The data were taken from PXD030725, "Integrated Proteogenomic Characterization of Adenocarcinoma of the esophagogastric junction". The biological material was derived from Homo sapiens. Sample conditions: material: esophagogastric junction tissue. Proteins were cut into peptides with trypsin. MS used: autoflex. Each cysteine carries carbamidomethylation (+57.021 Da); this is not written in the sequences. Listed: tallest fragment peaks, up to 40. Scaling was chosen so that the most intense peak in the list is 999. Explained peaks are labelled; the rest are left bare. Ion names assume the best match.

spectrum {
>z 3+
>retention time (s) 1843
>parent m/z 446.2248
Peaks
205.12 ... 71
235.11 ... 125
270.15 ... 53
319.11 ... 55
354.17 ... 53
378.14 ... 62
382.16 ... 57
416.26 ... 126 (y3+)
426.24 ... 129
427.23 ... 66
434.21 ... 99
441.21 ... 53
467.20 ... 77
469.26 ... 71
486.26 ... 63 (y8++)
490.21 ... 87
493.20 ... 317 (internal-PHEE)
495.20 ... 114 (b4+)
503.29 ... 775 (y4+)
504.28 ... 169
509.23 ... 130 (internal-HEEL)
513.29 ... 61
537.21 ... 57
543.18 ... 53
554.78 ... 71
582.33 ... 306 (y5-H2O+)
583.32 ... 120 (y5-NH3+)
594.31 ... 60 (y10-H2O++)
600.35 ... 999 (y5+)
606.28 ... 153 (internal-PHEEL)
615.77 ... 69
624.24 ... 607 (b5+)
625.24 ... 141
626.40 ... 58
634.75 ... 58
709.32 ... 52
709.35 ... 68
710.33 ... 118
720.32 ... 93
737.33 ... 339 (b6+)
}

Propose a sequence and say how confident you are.
MPHEELPSLQR, 0.99

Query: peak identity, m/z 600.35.
Peak m/z 600.35 -> y5+: the last 5 residues (PSLQR), charge 1+.

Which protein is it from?
Ras GTPase-activating-like protein IQGAP2 (IQGAP2, Q13576), residues 1 to 11.

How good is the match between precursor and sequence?
The error is -5.9 ppm relative to the theoretical m/z of 446.2274.